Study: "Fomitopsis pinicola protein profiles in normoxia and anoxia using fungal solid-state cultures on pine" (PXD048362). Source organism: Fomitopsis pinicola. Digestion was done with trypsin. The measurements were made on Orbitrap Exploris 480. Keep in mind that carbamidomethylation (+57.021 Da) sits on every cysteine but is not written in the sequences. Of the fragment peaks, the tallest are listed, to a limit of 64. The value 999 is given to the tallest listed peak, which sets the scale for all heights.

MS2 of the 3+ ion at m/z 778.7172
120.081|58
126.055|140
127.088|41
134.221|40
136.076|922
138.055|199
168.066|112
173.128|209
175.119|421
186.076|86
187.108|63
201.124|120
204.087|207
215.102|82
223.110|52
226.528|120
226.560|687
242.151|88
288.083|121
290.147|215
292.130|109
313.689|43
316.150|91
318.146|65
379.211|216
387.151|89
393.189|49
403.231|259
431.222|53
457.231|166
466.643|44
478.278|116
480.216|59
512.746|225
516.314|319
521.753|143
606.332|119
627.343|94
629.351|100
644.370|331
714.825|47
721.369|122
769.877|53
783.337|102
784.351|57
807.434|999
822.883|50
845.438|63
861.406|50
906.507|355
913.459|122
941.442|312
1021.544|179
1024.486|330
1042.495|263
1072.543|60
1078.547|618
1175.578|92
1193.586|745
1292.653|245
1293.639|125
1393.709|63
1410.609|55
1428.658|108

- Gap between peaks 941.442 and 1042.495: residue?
  The step is 101.053; threonine (T) has residue mass 101.048 and matches it.

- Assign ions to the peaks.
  [(175.119, "y1 +R"), (290.147, "y2 +D"), (403.231, "y3 +I"), (516.314, "y4 +L"), (644.370, "y5 +Q"), (807.434, "y6 +Y"), (906.507, "y7 +V"), (1021.544, "y8 +D"), (1078.547, "y9 +G"), (1193.586, "y10 +D"), (1292.653, "y11 +V"), (1393.709, "y12 +T"), (242.151, "b2 +LQ"), (379.211, "b3 +H"), (478.278, "b4 +V"), (606.332, "b6 +GA"), (721.369, "b7 +D"), (941.442, "b9 +GY"), (1042.495, "b10 +T"), (521.753, "b10²⁺"), (1428.658, "b14"), (714.825, "b14²⁺"), (627.343, "y5-NH3"), (313.689, "y5-H2O²⁺"), (1175.578, "y10-H2O"), (769.877, "y13-H2O²⁺"), (1024.486, "b10-H2O"), (512.746, "b10-H2O²⁺"), (1410.609, "b14-H2O"), (913.459, "a9"), (173.128, "int. TV-CO"), (187.108, "int. VD-CO"), (201.124, "int. TV"), (215.102, "int. VD"), (288.083, "int. DGD"), (292.130, "int. YQ"), (316.150, "int. TVD"), (387.151, "int. VDGD"), (136.076, "Imm-Y")]

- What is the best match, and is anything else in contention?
  LQHVGADGYTVDGDVYQLIDR
P(correct): 0.99

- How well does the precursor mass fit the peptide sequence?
  The m/z calculates to 778.7169, so the error is +0.4 ppm.

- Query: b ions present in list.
  b2, b3, b4, b6, b7, b9, b10 and b14.

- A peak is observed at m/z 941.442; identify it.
  The signal at m/z 941.442 corresponds to b9, namely the first 9 residues (LQHVGADGY), charge 1+.